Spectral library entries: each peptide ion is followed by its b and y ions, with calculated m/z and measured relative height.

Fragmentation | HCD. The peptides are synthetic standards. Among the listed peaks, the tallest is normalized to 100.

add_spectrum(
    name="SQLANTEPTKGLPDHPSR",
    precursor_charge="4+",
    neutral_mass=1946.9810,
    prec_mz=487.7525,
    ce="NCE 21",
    mz=[774.89, 717.87, 708.34, 667.35, 615.31, 602.83, 578.30, 540.61, 516.93, 478.92, 402.22, 400.22, 359.20, 354.67, 329.18, 216.10],
    I=[6.0, 4.5, 3.0, 3.0, 6.0, 11.9, 100.0, 46.3, 14.9, 3.0, 4.5, 1.5, 3.0, 3.0, 7.5, 37.3],
    ann=["y14(2+)", "y13(2+)", "y6", "y12(2+)", "b6", "y11(2+)", "y16(3+)", "y15(3+)", "y14(3+)", "y13(3+)", "y11(3+)", "b4", "y3", "y6(2+)", "b3", "b2"]
)

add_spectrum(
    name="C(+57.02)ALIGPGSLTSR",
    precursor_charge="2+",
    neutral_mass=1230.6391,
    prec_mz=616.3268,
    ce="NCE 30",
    mz=[1000.58, 887.49, 774.41, 717.39, 620.34, 515.26, 458.24, 387.71, 359.20, 345.16, 232.08, 175.12],
    I=[18.0, 46.0, 100.0, 35.0, 1.0, 3.0, 5.0, 3.0, 2.0, 74.0, 37.0, 3.0],
    ann=["y10", "y9", "y8", "y7", "y6", "b5", "b4", "y8(2+)", "y7(2+)", "b3", "b2", "y1"]
)

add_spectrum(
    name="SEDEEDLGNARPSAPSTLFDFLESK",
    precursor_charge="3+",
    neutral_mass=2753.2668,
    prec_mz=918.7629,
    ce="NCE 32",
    mz=[1538.77, 1471.63, 1283.65, 1269.60, 1216.51, 1212.09, 1186.60, 1147.57, 1099.57, 1083.05, 1025.53, 998.52, 968.99, 940.48, 885.44, 883.46, 847.94, 769.89, 738.37, 705.22, 642.33, 623.34, 590.19, 476.27, 461.15, 363.19, 332.11, 234.14, 217.08, 147.11],
    I=[16.0, 9.0, 28.0, 45.0, 13.0, 16.0, 13.0, 35.0, 16.0, 52.0, 53.0, 14.0, 96.0, 17.0, 41.0, 21.0, 13.0, 5.0, 25.0, 14.0, 12.0, 47.0, 4.0, 24.0, 22.0, 31.0, 66.0, 66.0, 100.0, 26.0],
    ann=["y14", "b14", "y11", "y23(2+)", "b11", "y22(2+)", "y10", "y21(2+)", "y9", "y20(2+)", "y19(2+)", "y8", "y18(2+)", "y17(2+)", "y7", "y16(2+)", "y15(2+)", "y14(2+)", "y6", "b6", "y11(2+)", "y5", "b5", "y4", "b4", "y3", "b3", "y2", "b2", "y1"]
)

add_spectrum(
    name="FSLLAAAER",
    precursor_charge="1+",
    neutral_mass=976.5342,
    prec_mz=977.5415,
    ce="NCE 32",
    mz=[803.43, 674.39, 603.35, 532.31, 517.27, 461.28, 446.24, 375.20, 348.19, 304.16, 175.12],
    I=[12.0, 17.0, 20.0, 15.0, 5.0, 9.0, 5.0, 7.0, 7.0, 4.0, 100.0],
    ann=["b8", "b7", "b6", "b5", "y5", "b4", "y4", "y3", "b3", "y2", "y1"]
)

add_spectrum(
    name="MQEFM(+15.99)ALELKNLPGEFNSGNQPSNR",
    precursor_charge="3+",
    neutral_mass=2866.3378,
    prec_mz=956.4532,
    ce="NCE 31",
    mz=[1758.85, 1630.76, 1516.71, 1464.72, 1403.63, 1351.64, 1306.58, 1304.63, 1249.56, 1240.11, 1166.57, 1120.51, 1109.50, 1093.05, 1057.53, 1000.99, 996.42, 973.44, 947.96, 936.47, 879.93, 867.37, 859.40, 772.37, 754.29, 732.86, 715.35, 702.32, 683.25, 676.32, 601.31, 536.22, 487.23, 473.25, 389.15, 376.19, 260.11, 175.12],
    I=[2.0, 10.0, 10.0, 7.0, 100.0, 4.0, 18.0, 4.0, 5.0, 4.0, 4.0, 26.0, 7.0, 6.0, 3.0, 3.0, 6.0, 29.0, 4.0, 4.0, 6.0, 5.0, 27.0, 23.0, 4.0, 2.0, 10.0, 32.0, 5.0, 6.0, 10.0, 7.0, 3.0, 60.0, 28.0, 5.0, 54.0, 15.0],
    ann=["y16", "y15", "y14", "b12", "y13", "b11", "y12", "y23(2+)", "y11", "y22(2+)", "y21(2+)", "y10", "b9", "y20(2+)", "y19(2+)", "y18(2+)", "b8", "y9", "b16(2+)", "y17(2+)", "y16(2+)", "b7", "y8", "y7", "b6", "b12(2+)", "y6", "y13(2+)", "b5", "b11(2+)", "y5", "b4", "y9(2+)", "y4", "b3", "y3", "b2", "y1"]
)

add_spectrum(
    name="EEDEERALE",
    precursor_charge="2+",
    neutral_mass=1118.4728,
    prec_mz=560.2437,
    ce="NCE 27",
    mz=[990.44, 972.43, 861.39, 859.34, 746.37, 617.33, 488.28, 431.20, 261.14, 259.09, 148.06],
    I=[10.2, 26.1, 98.9, 19.3, 26.1, 54.5, 26.1, 9.1, 29.5, 30.7, 100.0],
    ann=["y8", "b8", "y7", "b7", "y6", "y5", "y4", "y7(2+)", "y2", "b2", "y1"]
)

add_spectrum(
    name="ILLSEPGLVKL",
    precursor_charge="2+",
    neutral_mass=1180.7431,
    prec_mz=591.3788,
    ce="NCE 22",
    mz=[1068.67, 955.58, 922.56, 842.50, 823.49, 755.47, 626.42, 556.33, 534.84, 525.83, 478.29, 427.29, 359.27, 340.26, 260.20, 227.18],
    I=[9.0, 98.0, 14.0, 45.0, 3.0, 10.0, 34.0, 12.0, 9.0, 4.0, 23.0, 5.0, 5.0, 21.0, 24.0, 100.0],
    ann=["y10", "y9", "b9", "y8", "b8", "y7", "y6", "b5", "y10(2+)", "b10(2+)", "y9(2+)", "b4", "y3", "b3", "y2", "b2"]
)

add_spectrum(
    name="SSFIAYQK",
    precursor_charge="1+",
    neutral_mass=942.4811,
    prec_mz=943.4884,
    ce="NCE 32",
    mz=[769.42, 669.32, 622.36, 509.27, 506.26, 438.23, 435.22, 322.14, 275.17, 175.07, 147.11],
    I=[9.5, 13.5, 21.6, 78.4, 68.9, 94.6, 77.1, 100.0, 47.3, 5.4, 12.2],
    ann=["y6", "b6", "y5", "y4", "b5", "y3", "b4", "b3", "y2", "b2", "y1"]
)

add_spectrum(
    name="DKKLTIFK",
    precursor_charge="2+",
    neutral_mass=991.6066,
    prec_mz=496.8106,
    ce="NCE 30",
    mz=[846.51, 749.49, 699.44, 621.40, 586.36, 508.31, 485.31, 439.30, 407.27, 375.25, 372.22, 294.18, 244.13, 147.11],
    I=[14.0, 73.0, 14.0, 45.0, 6.0, 17.0, 8.0, 100.0, 4.0, 4.0, 8.0, 33.0, 20.0, 44.0],
    ann=["b7", "y6", "b6", "y5", "b5", "y4", "b4", "y7(2+)", "y3", "y6(2+)", "b3", "y2", "b2", "y1"]
)

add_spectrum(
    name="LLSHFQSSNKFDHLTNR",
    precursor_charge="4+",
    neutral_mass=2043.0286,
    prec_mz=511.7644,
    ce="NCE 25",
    mz=[797.39, 771.38, 723.86, 702.85, 659.83, 645.34, 644.32, 640.35, 616.31, 606.63, 577.62, 572.80, 552.28, 531.93, 515.78, 514.59, 507.75, 503.29, 451.73, 390.21, 320.68, 252.15, 227.18],
    I=[9.0, 5.0, 3.0, 2.0, 6.0, 9.0, 44.0, 2.0, 2.0, 100.0, 12.0, 3.0, 1.0, 4.0, 2.0, 5.0, 19.0, 5.0, 2.0, 10.0, 4.0, 1.0, 10.0],
    ann=["y13(2+)", "b13(2+)", "y12(2+)", "b12(2+)", "y11(2+)", "b11(2+)", "y16(3+)", "y5", "y10(2+)", "y15(3+)", "y14(3+)", "y9(2+)", "b14(3+)", "y13(3+)", "y8(2+)", "b13(3+)", "b9(2+)", "y4", "y7(2+)", "y3", "y5(2+)", "y4(2+)", "b2"]
)

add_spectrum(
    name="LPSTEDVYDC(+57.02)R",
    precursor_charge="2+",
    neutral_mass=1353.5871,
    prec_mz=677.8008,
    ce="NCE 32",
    mz=[1241.51, 1144.46, 1057.43, 1020.45, 956.38, 827.34, 742.36, 712.31, 643.29, 621.26, 613.24, 528.27, 450.18, 399.22, 335.15, 298.18, 211.14, 175.12],
    I=[15.0, 78.0, 37.0, 3.0, 26.0, 40.0, 2.0, 31.0, 4.0, 85.0, 37.0, 2.0, 13.0, 2.0, 100.0, 9.0, 19.0, 14.0],
    ann=["y10", "y9", "y8", "b9", "y7", "y6", "b7", "y5", "b6", "y10(2+)", "y4", "b5", "y3", "b4", "y2", "b3", "b2", "y1"]
)